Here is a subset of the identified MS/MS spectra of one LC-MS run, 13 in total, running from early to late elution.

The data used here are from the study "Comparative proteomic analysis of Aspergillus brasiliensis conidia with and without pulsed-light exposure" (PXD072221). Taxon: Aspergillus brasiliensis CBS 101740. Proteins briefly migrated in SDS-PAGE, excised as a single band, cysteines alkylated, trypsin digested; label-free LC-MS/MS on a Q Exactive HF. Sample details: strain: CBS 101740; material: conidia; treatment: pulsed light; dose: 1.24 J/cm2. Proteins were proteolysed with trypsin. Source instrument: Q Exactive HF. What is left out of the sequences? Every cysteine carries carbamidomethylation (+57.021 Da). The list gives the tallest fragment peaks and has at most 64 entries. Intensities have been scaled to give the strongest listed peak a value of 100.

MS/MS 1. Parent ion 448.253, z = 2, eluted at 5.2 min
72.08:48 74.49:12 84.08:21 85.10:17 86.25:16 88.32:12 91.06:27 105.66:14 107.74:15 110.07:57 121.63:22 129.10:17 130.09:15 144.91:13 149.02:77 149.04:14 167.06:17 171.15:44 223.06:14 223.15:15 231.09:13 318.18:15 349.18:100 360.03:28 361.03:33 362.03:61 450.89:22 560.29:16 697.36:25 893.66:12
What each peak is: y3 at 318.18; y5 at 560.29; y6 at 697.36; y6++ at 349.18; y1-H2O at 129.10; y1-NH3 at 130.09; a2 at 171.15; immonium V at 72.08; immonium K-NH3 at 84.08; immonium H at 110.07
Best hit: VVHIENGK
Reliability: strong, 90%
Alternative assignments: nothing close
Modified residues: none; Chemical formula: C39H66N12O12; Monoisotopic mass: 894.4923 Da; Explained intensity: 44%; Bond coverage: 3 of 7; Observed mass: 894.491 Da

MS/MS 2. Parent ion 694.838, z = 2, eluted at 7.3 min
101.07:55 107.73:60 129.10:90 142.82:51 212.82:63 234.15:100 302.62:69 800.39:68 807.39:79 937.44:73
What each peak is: y2 at 234.15; y7 at 800.39; y8 at 937.44; b7 at 807.39; y1-H2O at 129.10; immonium Q at 101.07
Best hit: VSQHHFAYNASK
Reliability: strong, 90%
Alternative assignments: nothing close
Modified residues: none; Chemical formula: C62H89N19O18; Monoisotopic mass: 1387.6633 Da; Explained intensity: 66%; Bond coverage: 4 of 11; Observed mass: 1387.661 Da

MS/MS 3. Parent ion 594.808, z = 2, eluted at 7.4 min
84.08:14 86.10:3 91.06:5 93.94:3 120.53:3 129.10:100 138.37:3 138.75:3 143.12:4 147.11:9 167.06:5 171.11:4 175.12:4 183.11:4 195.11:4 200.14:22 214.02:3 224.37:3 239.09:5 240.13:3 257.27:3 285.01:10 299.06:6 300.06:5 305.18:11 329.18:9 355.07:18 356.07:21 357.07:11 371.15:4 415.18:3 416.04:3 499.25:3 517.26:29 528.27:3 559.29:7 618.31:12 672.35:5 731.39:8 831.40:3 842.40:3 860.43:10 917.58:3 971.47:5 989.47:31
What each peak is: y1 at 147.11; y3 at 305.18; y5 at 517.26; y6 at 618.31; y7 at 731.39; y8 at 860.43; y9 at 989.47; y10++ at 559.29; b2 at 200.14; b3 at 329.18; b6 at 672.35; b9 at 971.47; y1-H2O at 129.10; y5-H2O at 499.25; b2-NH3 at 183.11; internal-PDSA at 371.15; immonium K-NH3 at 84.08; immonium L/I at 86.10
Best hit: AKEELTPDSAK
Reliability: very strong, 99%
Alternative assignments: nothing close
Modified residues: none; Chemical formula: C50H85N13O20; Monoisotopic mass: 1187.6034 Da; Explained intensity: 66%; Bond coverage: 9 of 10; Observed mass: 1187.601 Da

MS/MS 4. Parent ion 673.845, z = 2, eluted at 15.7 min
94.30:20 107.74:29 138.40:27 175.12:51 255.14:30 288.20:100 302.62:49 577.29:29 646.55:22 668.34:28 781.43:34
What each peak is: y1 at 175.12; y2 at 288.20; y5 at 668.34; y6 at 781.43
Best hit: LADEHLQHDLR
Reliability: strong, 90%
Alternative assignments: nothing close
Modified residues: none; Chemical formula: C57H91N19O19; Monoisotopic mass: 1345.6739 Da; Explained intensity: 51%; Bond coverage: 4 of 10; Observed mass: 1345.675 Da

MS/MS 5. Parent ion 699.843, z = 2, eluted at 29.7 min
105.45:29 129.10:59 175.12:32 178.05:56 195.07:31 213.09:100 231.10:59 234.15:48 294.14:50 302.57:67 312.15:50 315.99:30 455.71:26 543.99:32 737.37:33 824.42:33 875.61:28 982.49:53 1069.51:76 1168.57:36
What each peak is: y2 at 234.15; y7 at 737.37; y8 at 824.42; y10 at 982.49; y11 at 1069.51; y12 at 1168.57; b2 at 231.10; y1-H2O at 129.10; b2-H2O at 213.09; b3-H2O at 312.15
Best hit: ETVSGTSSMTALSK
Reliability: strong, 90%
Alternative assignments: nothing close
Modified residues: none; Chemical formula: C56H99N15O24S; Monoisotopic mass: 1397.6708 Da; Explained intensity: 59%; Bond coverage: 6 of 13; Observed mass: 1397.671 Da

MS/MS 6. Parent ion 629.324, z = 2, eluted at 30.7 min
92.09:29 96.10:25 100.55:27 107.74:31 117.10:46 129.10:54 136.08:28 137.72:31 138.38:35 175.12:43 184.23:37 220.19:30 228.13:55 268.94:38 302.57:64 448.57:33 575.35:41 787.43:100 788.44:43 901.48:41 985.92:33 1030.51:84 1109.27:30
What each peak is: y1 at 175.12; y5 at 575.35; y7 at 787.43; y8 at 901.48; y9 at 1030.51; b2 at 228.13
Best hit: VQENPDLSISR
Reliability: very strong, 99%
Alternative assignments: nothing close
Modified residues: none; Chemical formula: C52H88N16O20; Monoisotopic mass: 1256.6361 Da; Explained intensity: 37%; Bond coverage: 5 of 10; Observed mass: 1256.633 Da

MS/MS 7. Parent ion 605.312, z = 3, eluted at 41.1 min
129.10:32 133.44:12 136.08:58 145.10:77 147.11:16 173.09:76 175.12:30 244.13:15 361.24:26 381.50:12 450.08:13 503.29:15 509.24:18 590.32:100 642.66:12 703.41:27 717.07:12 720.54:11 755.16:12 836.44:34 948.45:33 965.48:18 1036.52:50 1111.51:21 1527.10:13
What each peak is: y1 at 175.12; y4 at 503.29; y5 at 590.32; y6 at 703.41; b5 at 509.24; b10 at 948.45; b11 at 1111.51; a2 at 129.10; immonium Y at 136.08
Best hit: GVQHSPLGGDYISSQIR
Reliability: strong, 90%
Alternative assignments: nothing close
Modified residues: none; Chemical formula: C78H124N24O26; Monoisotopic mass: 1812.9119 Da; Explained intensity: 45%; Bond coverage: 6 of 16; Observed mass: 1812.914 Da
Likely interfering peptide: TAAENDFVTLK/2 at m/z 604.81, with y1 at 147.11; b2 at 173.09; b3 at 244.13; y3 at 361.24; y7 at 836.44; y9 at 1036.52

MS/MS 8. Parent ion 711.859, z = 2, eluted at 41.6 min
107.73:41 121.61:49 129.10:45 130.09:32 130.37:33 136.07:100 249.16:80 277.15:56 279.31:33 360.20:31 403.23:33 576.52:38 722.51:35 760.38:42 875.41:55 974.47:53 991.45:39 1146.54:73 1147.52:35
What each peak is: y7 at 760.38; y8 at 875.41; y9 at 974.47; b2 at 277.15; y1-H2O at 129.10; y1-NH3 at 130.09; a2 at 249.16; immonium Y at 136.07
Best hit: IYTAVDANLDEAK
Reliability: strong, 90%
Alternative assignments: nothing close
Modified residues: none; Chemical formula: C62H99N15O23; Monoisotopic mass: 1421.7038 Da; Explained intensity: 51%; Bond coverage: 4 of 12; Observed mass: 1421.703 Da

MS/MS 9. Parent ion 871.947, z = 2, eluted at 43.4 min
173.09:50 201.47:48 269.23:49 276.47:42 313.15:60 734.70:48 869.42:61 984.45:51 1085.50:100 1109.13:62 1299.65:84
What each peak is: y8 at 869.42; y9 at 984.45; y10 at 1085.50; y12 at 1299.65; b2 at 173.09; b4-H2O at 313.15
Best hit: TATGITLTDGTQYTATK
Reliability: strong, 90%
Alternative assignments: nothing close
Modified residues: none; Chemical formula: C74H123N19O29; Monoisotopic mass: 1741.8734 Da; Explained intensity: 62%; Bond coverage: 5 of 16; Observed mass: 1741.879 Da

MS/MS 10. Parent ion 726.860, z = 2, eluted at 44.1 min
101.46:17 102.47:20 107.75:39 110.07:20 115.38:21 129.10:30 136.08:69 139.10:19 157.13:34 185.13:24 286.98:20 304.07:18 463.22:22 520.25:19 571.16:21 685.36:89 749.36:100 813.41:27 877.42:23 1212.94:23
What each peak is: y7 at 749.36; y8 at 877.42; b2 at 185.13; b4 at 463.22; y7-CH4SO at 685.36; a2 at 157.13; immonium Y at 136.08
Best hit: ALYDLQPTATM[+15.9949]GR
Reliability: strong, 90%
Alternative assignments: nothing close
Modified residues: oxidation on M11; Chemical formula: C62H101N17O21S; Monoisotopic mass: 1451.7079 Da; Explained intensity: 55%; Bond coverage: 4 of 12; Observed mass: 1451.705 Da

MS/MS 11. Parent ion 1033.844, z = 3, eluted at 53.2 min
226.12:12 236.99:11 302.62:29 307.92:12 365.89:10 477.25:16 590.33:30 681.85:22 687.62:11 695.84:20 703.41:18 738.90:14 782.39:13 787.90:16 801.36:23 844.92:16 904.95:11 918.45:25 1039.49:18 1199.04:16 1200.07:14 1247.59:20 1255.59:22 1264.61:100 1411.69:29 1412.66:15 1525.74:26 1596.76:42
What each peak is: y7 at 782.39; y9 at 1039.49; y11 at 1264.61; y12 at 1411.69; y13 at 1525.74; y14 at 1596.76; y22++ at 1199.04; y23++ at 1255.59; b5 at 477.25; b6 at 590.33; b7 at 703.41; b14++ at 695.84; b16++ at 787.90; b17++ at 844.92; b18++ at 918.45; y11-NH3 at 1247.59; b3-NH3 at 226.12
Best hit: GKGSFIITSSMSGHIANFPQEQTSYNVAK
Reliability: strong, 90%
Alternative assignments: nothing close
Modified residues: none; Chemical formula: C136H211N37O44S; Monoisotopic mass: 3098.5131 Da; Explained intensity: 72%; Bond coverage: 10 of 28; Observed mass: 3098.510 Da

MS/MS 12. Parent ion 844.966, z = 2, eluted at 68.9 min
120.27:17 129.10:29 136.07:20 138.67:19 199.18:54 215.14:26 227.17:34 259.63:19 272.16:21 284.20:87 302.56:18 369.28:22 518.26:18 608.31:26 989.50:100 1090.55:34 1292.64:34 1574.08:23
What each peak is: y5 at 608.31; y9 at 989.50; y10 at 1090.55; y12 at 1292.64; b2 at 227.17; b3 at 284.20; y1-H2O at 129.10; a2 at 199.18; internal-LT at 215.14
Best hit: LLGLTTTPNGIEFQGK
Reliability: strong, 90%
Alternative assignments: nothing close
Modified residues: none; Chemical formula: C76H125N19O24; Monoisotopic mass: 1687.9145 Da; Explained intensity: 70%; Bond coverage: 6 of 15; Observed mass: 1687.917 Da

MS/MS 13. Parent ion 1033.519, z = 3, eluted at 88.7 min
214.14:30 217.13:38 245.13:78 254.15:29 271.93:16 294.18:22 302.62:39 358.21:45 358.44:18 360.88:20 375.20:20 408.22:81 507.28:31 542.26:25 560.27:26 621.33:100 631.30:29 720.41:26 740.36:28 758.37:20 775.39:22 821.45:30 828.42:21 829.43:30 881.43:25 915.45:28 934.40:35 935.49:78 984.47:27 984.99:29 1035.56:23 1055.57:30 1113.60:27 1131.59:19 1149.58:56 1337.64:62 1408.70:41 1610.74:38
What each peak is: y2 at 294.18; y3 at 408.22; y4 at 507.28; y4++ at 254.15; y5 at 621.33; y6 at 720.41; y7 at 821.45; y8 at 935.49; y10 at 1149.58; y12 at 1337.64; y13 at 1408.70; y15 at 1610.74; y18++ at 984.47; b7 at 775.39; b11 at 1131.59; b7-NH3 at 758.37; b8-H2O at 828.42; b9-H2O at 915.45; b11-H2O at 1113.60; internal-PF-CO at 217.13; internal-PF at 245.13; internal-PFI at 358.21; internal-FNL at 375.20; internal-PFISD at 560.27; internal-PFISDA at 631.30
Best hit: ATVEFNLASVVPFISDAGMDVNTVNVNFK
Reliability: strong, 90%
Alternative assignments: nothing close
Modified residues: none; Chemical formula: C139H216N34O44S; Monoisotopic mass: 3097.5430 Da; Explained intensity: 74%; Bond coverage: 13 of 28; Observed mass: 3097.535 Da